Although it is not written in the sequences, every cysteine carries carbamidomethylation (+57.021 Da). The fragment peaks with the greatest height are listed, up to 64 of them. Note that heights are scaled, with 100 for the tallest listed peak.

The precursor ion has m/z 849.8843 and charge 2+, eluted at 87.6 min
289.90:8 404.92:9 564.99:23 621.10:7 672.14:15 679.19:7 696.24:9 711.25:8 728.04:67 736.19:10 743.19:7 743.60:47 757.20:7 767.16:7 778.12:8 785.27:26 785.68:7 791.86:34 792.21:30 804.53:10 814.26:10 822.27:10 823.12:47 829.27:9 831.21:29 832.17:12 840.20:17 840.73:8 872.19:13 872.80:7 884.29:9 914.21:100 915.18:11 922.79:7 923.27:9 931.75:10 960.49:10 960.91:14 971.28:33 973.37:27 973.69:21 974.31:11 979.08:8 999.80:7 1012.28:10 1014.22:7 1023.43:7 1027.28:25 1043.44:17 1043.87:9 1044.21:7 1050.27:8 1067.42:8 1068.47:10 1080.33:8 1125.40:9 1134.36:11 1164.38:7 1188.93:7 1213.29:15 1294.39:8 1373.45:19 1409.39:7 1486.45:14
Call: LVLCDALWYCN(+0.98)DR
Confidence: 98%
Modified residues: deamidation on N11 | Chemical formula: C74H111N19O23S2 | Calculated monoisotopic mass: 1697.7542 Da | Matched intensity: 47% | Bond coverage: 9 of 12
Annotation:
289.90 8 y2
404.92 9 y3
564.99 23 y4
621.10 7 unassigned
672.14 15 b6
679.19 7 unassigned
696.24 9 unassigned
711.25 8 unassigned
728.04 67 y5
736.19 10 unassigned
743.19 7 unassigned
743.60 47 y11^2+
757.20 7 a7
767.16 7 b7-H2O
778.12 8 unassigned
785.27 26 b7
785.68 7 unassigned
791.86 34 unassigned
792.21 30 unassigned
804.53 10 unassigned
814.26 10 unassigned
822.27 10 unassigned
823.12 47 unassigned
829.27 9 unassigned
831.21 29 unassigned
832.17 12 unassigned
840.20 17 unassigned
840.73 8 prec-H2O^2+
872.19 13 unassigned
872.80 7 unassigned
884.29 9 unassigned
914.21 100 y6
915.18 11 y6 iso1
922.79 7 unassigned
923.27 9 unassigned
931.75 10 unassigned
960.49 10 unassigned
960.91 14 unassigned
971.28 33 b8
973.37 27 unassigned
973.69 21 unassigned
974.31 11 unassigned
979.08 8 unassigned
999.80 7 unassigned
1012.28 10 unassigned
1014.22 7 unassigned
1023.43 7 unassigned
1027.28 25 y7
1043.44 17 unassigned
1043.87 9 unassigned
1044.21 7 unassigned
1050.27 8 unassigned
1067.42 8 unassigned
1068.47 10 unassigned
1080.33 8 y8-H2O
1125.40 9 unassigned
1134.36 11 b9
1164.38 7 unassigned
1188.93 7 unassigned
1213.29 15 y9
1294.39 8 b10
1373.45 19 y10
1409.39 7 b11
1486.45 14 y11

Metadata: Organism(s): Rhizobium cf. leguminosarum. Sample conditions: material: whole cell lysate; treatment: sulfoquinovose. Proteins were subjected to digestion with trypsin. The fragmentation method was CID, and the measurements were made on LTQ Orbitrap Elite. Fragment m/z values are accurate only to about 0.5.